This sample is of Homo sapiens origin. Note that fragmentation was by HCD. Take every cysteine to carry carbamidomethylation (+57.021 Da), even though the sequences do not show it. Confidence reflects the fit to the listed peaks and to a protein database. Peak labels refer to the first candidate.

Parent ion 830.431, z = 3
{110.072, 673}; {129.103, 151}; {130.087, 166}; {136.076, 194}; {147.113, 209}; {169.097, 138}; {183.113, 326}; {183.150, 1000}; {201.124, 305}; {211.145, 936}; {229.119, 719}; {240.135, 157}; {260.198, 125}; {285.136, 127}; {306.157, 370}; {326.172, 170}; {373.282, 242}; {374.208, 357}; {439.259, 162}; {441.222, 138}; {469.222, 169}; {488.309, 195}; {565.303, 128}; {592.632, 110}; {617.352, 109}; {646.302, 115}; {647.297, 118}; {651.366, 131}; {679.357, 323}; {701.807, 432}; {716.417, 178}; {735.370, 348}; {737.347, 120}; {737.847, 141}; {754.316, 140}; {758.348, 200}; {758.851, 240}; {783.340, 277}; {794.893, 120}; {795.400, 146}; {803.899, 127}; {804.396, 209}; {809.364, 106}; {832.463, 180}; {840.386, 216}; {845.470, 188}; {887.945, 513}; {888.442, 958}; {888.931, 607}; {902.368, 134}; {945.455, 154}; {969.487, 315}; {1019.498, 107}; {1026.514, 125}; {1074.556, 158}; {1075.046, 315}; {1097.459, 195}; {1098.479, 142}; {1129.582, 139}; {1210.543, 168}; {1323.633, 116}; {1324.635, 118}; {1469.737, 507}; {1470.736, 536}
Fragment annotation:
ion	m/z
y_1	147.113
y_2	260.198
y_3	373.282
y_4	488.309
y_5	617.352
y_6	716.417
y_7	845.470
y_9	1129.582
y_9^2+	565.303
y_12	1469.737
y_12^2+	735.370
y_13^2+	803.899
y_15^2+	887.945
y_16^2+	969.487
y_18^2+	1074.556
b_2	229.119
b_4	439.259
y_1-18	129.103
y_1-17	130.087
y_13-18^2+	794.893
a_2	201.124
int. PAH	306.157
int. DLP	326.172
int. PLY	374.208
int. YPAH	469.222
int. PLYPAH	679.357
int. PQDFHE	754.316
Imm-H	110.072
Imm-Y	136.076
y_13-18^2+ iso1	795.400
y_13^2+ iso1	804.396
y_15^2+ iso1	888.442
y_12 iso1	1470.736
Plausible peptides:
1. LDLPLYPAHPQDFHEVEDLIK	0.99
Modifications: none
Chemical formula: C116H173N27O34
Calculated monoisotopic mass: 2488.2638 Da
Observed mass: 2488.271 Da